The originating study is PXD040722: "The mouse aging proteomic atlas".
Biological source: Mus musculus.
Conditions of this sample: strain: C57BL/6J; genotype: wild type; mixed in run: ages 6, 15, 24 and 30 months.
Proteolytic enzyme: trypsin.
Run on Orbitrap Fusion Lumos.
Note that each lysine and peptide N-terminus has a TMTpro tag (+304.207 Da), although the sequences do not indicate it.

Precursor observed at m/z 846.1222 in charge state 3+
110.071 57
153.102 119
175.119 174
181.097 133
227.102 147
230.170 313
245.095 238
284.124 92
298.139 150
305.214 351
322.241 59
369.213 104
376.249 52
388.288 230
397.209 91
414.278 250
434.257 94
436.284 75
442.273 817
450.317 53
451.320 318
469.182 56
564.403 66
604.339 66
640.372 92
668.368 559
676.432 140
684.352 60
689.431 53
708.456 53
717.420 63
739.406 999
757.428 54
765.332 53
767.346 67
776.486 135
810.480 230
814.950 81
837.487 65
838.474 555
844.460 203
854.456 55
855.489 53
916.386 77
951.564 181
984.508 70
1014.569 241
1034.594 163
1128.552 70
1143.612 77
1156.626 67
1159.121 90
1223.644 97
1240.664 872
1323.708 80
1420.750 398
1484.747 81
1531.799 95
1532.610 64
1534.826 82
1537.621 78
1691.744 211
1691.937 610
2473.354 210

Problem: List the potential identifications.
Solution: HPEAVLTPM[Oxidation]PEGLSQQQVVR - secure

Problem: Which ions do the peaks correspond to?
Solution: 110.071 -> imm(H) | 175.119 -> y1 | 227.102 -> int(PE) | 245.095 -> int(PM[Oxidation]) | 284.124 -> int(PEG) | 298.139 -> int(PEA) | 305.214 -> intact tag | 397.209 -> int(PEAV) | 414.278 -> a1 | 442.273 -> b1 | 640.372 -> a3 | 668.368 -> b3 | 739.406 -> b4 | 757.428 -> y6 | 810.480 -> a5 | 838.474 -> b5 | 844.460 -> y7 | 951.564 -> b6 | 1014.569 -> y9 | 1034.594 -> b7-H2O | 1143.612 -> y10 | 1223.644 -> y11-NH3 | 1240.664 -> y11 | 1323.708 -> y12-CH4SO | 1420.750 -> y13-CH4SO | 1484.747 -> y13

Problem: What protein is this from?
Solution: Rho guanine nucleotide exchange factor 10 (Arhgef10, Q8C033), residues 379 to 398.

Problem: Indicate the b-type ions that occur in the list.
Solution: b1, b3, b4, b5 and b6.

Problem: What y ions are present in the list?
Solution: y1, y6, y7, y9, y10, y11 and y13.

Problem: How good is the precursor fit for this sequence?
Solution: By calculation the m/z is 846.1219, which means an error of +0.3 ppm.